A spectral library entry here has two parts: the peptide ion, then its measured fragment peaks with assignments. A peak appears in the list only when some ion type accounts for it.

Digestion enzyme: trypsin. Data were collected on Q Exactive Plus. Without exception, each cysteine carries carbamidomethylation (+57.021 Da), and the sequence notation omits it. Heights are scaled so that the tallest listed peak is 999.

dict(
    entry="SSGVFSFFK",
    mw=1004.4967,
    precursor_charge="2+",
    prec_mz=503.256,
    mass_to_charge=[72.08,84.08,120.08,129.10,130.09,145.06,147.08,147.11,157.06,157.10,175.07,214.08,232.09,235.11,244.13,276.17,294.18,303.16,304.16,331.16,364.17,382.17,391.20,441.25,494.25,528.28,657.34,675.35,774.42,831.44],
    intensity=[478,247,543,631,101,28,999,290,179,47,566,487,294,49,32,34,374,239,32,30,103,105,31,189,42,286,54,986,184,644],
    assignment=["imm(V)","imm(K-NH3)","imm(F)","y1-H2O","y1-NH3","int SG","a2","y1","b2-H2O","int GV","b2","b3-H2O","b3","int FS","int SGV","y2-H2O","y2","a4","int GVF","b4","int FSF-H2O","int FSF","int SGVF","y3","parent-H2O++","y4","y5-H2O","y5","y6","y7"]
)
Certainty: 99%

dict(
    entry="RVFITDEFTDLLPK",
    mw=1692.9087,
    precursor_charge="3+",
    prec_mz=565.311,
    mass_to_charge=[120.08,129.10,147.11,197.13,199.07,201.12,211.14,215.14,217.08,226.15,229.12,244.17,245.08,249.12,330.17,346.13,357.25,375.25,403.25,417.24,443.25,470.33,477.23,488.33,516.33,585.36,599.37,617.38,686.41,732.40,815.46,833.47,861.44,944.50,962.52,1008.52,1077.54,1224.60],
    intensity=[921,218,236,40,53,37,32,33,199,117,35,999,126,36,106,34,143,31,428,46,31,94,43,187,510,244,146,206,484,737,42,346,593,36,45,49,71,100],
    assignment=["b2-NH3++","y1-H2O","y1","int IT-H2O","int TD-H2O","int DL-CO","int LP","int IT","int TD","y2-H2O","int DL","y2","int DE","int FT","int ITD","int TDE","y3","a3","b3","y7++","int TDLL","y4","int FITD","a4","b4","y5","b5-H2O","b5","y6","b6","y7-H2O","y7","b7","y8-H2O","y8","b8","y9","b10"]
)
Certainty: 99%